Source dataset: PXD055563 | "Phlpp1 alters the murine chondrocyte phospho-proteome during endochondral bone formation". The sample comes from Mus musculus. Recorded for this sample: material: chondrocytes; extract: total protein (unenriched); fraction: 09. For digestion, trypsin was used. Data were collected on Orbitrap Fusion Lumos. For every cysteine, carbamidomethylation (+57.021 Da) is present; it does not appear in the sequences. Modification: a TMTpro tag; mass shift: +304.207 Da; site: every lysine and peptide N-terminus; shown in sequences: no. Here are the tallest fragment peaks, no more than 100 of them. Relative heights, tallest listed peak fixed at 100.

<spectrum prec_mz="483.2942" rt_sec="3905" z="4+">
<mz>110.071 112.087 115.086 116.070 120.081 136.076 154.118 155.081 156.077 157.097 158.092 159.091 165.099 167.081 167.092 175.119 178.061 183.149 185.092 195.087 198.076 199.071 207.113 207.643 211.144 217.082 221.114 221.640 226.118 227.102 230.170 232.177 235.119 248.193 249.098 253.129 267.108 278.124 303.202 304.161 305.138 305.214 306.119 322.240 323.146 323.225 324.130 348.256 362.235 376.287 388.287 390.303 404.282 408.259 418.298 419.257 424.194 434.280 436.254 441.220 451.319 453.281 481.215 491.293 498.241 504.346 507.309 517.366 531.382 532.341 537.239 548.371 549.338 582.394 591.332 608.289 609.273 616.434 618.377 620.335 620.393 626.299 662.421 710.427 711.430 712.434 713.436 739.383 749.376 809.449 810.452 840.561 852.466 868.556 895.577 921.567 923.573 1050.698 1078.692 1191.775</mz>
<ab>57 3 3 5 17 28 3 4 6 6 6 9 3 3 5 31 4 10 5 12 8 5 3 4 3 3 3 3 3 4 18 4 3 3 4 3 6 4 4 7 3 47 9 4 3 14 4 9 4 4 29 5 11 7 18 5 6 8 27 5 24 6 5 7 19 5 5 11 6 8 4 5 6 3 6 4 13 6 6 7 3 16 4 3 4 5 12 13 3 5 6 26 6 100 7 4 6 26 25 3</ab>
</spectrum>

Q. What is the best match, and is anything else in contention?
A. MKPILLQGHER, 0.99

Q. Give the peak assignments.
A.
m/z 175.119: y1
m/z 304.161: y2
m/z 441.220: y3
m/z 221.114: y3++
m/z 498.241: y4
m/z 626.299: y5
m/z 739.383: y6
m/z 852.466: y7
m/z 436.254: b1
m/z 868.556: b2
m/z 1078.692: b4
m/z 1191.775: b5
m/z 158.092: y1-NH3
m/z 424.194: y3-NH3
m/z 481.215: y4-NH3
m/z 608.289: y5-H2O
m/z 609.273: y5-NH3
m/z 305.138: y5-NH3++
m/z 408.259: a1
m/z 840.561: a2
m/z 1050.698: a4
m/z 306.119: int(GHE-H2O)
m/z 323.146: int(QGH)
m/z 324.130: int(GHE)
m/z 110.071: imm H
m/z 112.087: imm R-NH3
m/z 305.214: cleaved tag

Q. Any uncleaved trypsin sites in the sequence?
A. Count: 0.

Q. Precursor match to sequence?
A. m/z calculated: 483.2943. Resulting error: -0.1 ppm.

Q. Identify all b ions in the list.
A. b1, b2, b4 and b5.

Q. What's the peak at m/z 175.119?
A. m/z 175.119: y1, the last residue (R), charge 1+.